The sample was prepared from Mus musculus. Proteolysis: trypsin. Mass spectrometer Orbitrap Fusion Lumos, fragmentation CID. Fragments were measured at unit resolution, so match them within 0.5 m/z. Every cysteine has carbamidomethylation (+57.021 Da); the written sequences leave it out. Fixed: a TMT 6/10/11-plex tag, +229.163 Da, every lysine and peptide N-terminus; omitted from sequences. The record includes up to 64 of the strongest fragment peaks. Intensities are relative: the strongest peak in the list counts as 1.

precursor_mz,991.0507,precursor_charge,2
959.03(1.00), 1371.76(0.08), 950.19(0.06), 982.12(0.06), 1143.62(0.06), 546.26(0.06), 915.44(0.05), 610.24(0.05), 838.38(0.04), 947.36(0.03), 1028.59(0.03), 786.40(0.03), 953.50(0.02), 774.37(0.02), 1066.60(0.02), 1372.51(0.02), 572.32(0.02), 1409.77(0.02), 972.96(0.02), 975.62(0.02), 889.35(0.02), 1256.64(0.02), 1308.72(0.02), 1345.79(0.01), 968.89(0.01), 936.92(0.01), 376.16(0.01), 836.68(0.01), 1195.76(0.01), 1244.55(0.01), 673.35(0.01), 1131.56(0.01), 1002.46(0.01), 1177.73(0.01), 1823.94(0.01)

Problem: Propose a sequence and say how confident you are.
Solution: TLQTLEIDLDSM[Oxidation]K
Match probability: 99%
Could also be: n/a

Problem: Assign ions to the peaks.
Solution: 376.16 [y1], 572.32 [b3], 610.24 [y3], 673.35 [b4], 786.40 [b5], 838.38 [y5], 915.44 [b6], 953.50 [y6], 982.12 [precursor-H2O^2], 1028.59 [b7], 1066.60 [y7], 1143.62 [b8], 1256.64 [b9], 1371.76 [b10]

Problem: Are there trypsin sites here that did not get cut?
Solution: No missed cleavages.

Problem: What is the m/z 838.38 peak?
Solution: You are looking at y5 at m/z 838.38, which corresponds to the last 5 residues (LDSMK), charge 1+.

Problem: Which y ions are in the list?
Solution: y1, y3, y5, y6 and y7.